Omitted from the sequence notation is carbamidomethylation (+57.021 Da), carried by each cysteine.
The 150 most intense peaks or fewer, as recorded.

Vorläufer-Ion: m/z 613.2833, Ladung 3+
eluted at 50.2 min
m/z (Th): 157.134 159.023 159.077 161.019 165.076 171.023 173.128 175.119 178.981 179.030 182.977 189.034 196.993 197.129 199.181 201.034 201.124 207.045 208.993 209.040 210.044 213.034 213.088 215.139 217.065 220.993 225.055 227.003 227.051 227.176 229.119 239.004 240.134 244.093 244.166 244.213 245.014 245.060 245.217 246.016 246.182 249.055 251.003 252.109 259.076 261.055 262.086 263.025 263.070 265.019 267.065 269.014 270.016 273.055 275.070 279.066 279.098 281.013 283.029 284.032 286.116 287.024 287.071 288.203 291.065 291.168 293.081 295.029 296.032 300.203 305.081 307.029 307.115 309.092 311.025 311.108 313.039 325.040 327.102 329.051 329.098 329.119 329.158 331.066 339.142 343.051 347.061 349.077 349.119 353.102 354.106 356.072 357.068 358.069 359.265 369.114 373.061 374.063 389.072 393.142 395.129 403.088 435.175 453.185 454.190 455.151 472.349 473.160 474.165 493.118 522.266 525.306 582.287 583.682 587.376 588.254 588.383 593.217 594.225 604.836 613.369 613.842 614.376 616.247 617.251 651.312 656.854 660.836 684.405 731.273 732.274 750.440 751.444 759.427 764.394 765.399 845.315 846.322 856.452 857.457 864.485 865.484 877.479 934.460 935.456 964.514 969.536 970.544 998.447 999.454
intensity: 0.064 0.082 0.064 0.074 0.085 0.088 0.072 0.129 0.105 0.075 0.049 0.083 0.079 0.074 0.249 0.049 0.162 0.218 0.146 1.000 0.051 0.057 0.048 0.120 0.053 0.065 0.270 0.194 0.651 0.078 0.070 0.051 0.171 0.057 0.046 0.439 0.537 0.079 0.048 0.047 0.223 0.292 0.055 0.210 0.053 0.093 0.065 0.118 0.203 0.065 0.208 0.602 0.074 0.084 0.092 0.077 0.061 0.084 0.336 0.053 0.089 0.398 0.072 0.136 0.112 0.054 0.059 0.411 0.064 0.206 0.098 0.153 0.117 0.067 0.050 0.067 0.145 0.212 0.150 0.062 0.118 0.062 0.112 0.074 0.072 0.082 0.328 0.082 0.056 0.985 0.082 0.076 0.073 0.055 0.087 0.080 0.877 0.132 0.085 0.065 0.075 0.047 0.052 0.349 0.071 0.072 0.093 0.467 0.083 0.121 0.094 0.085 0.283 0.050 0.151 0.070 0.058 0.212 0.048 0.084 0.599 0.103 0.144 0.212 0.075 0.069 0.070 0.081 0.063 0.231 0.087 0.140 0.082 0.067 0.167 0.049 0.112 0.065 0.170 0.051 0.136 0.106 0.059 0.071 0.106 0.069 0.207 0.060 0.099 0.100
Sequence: HNSNYDNENYDLIVK
Match confidence: strong
Other candidates: none
Modifications: none; Molecular formula: C79H116N22O29; Calculated monoisotopic mass: 1836.8279 Da; Error: +0.1 ppm; Intensity explained: 12%; Bonds covered: 12 of 14; Protein: Protein kinase, putative (EHI_118080, C4LYZ2); Residues: 70-84; Protein's organism: Entamoeba histolytica; Measured neutral mass: 1836.828 Da; Residues the ladder does not order: H1-N2, V14-K15
What each peak is:
246.182  y2
252.109  b2
339.142  b3
359.265  y3
435.175  b4-H2O
453.185  b4
454.190  b4 isotope
472.349  y4
587.376  y5
588.254  a5
588.383  y5 isotope
616.247  b5
617.251  b5 isotope
731.273  b6
732.274  b6 isotope
750.440  y6
751.444  y6 isotope
845.315  b7
846.322  b7 isotope
864.485  y7
865.484  y7 isotope

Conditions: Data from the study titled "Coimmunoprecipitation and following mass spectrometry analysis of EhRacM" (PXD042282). Sample organism: Entamoeba histolytica HM-1:IMSS. Sample conditions: strain: HM-1:IMSS; material: trophozoites; genotype: HA-EhRacM overexpression; treatment: DSP crosslinking; medium: BIS medium; extract: anti-HA co-immunoprecipitation eluate. For digestion, trypsin was used. The instrument used was Orbitrap Fusion Lumos.